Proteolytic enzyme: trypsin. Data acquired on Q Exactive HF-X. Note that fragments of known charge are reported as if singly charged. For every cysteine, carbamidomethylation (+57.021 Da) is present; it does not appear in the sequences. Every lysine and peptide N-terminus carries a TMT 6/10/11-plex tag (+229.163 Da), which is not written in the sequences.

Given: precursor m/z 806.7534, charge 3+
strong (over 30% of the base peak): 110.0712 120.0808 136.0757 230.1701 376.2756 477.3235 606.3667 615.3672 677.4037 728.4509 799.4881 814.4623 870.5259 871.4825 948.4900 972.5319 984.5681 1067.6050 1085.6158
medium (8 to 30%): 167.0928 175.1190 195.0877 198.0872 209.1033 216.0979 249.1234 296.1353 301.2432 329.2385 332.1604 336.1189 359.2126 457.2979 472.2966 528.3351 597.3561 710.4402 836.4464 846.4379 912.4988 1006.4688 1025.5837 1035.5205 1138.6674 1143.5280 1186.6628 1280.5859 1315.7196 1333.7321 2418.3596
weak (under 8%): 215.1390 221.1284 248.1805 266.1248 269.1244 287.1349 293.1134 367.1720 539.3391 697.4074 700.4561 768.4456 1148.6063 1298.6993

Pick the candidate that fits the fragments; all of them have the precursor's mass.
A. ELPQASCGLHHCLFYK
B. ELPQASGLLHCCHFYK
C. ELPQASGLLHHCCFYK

C

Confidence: near certain
Fragment ions:
ion	m/z
immonium H	110.0712
immonium F	120.0808
immonium Y	136.0757
ASG-H2O internal	198.0872
ASG internal	216.0979
whole tag	230.1701
QAS-H2O internal	269.1244
QAS internal	287.1349
b1+	359.2126
y1+	376.2756
b2+	472.2966
y2+	539.3391
b4+	697.4074
b5+	768.4456
y4+	846.4379
b7+	912.4988
y5+	1006.4688
b8+	1025.5837
b9+	1138.6674
y6+	1143.5280
y7+	1280.5859